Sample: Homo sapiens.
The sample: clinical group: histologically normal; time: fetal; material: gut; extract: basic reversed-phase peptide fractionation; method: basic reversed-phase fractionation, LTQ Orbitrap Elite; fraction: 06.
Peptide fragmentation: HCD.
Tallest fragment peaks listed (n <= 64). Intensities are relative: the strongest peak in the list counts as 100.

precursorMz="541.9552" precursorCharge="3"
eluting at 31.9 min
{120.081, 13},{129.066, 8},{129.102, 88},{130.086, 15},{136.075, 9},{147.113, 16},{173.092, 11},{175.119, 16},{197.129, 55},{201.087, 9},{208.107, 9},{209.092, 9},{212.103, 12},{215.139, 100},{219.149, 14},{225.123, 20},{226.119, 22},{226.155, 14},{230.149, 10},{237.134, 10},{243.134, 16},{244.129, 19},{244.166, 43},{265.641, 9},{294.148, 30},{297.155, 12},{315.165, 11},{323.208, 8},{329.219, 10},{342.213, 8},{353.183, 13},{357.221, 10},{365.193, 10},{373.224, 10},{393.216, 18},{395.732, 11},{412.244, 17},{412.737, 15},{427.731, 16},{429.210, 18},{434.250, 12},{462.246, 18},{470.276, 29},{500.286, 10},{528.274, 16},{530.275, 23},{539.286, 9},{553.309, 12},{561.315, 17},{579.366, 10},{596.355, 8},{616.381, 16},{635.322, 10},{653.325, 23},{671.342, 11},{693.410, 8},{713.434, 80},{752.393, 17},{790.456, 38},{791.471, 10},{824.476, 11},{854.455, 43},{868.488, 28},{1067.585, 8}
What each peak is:
129.102 → y1-H2O
130.086 → y1-NH3
147.113 → y1
215.139 → a2
225.123 → b2-H2O
230.149 → y2-CH4SO
243.134 → b2
265.641 → y4++
294.148 → y2
315.165 → internal-ADK
329.219 → y3-CH4SO
342.213 → internal-KNV
365.193 → internal-NLH
393.216 → y3
395.732 → y7-CH4SO++
427.731 → y7++
429.210 → internal-ADKN
462.246 → internal-PNLH
530.275 → y4
539.286 → b5-H2O
561.315 → internal-PNLHV
653.325 → b6-H2O
671.342 → b6
752.393 → b7-H2O
790.456 → y7-CH4SO
854.455 → y7
Best candidate: ELADKNVPNLHVM(+15.99)K (99%)
Elemental formula: C70H118N20O22S
Precursor mass error: -0.8 ppm
Bond coverage: 7 of 13
Residues whose order the peaks leave open: E1-L2, A3-N6, P8-L10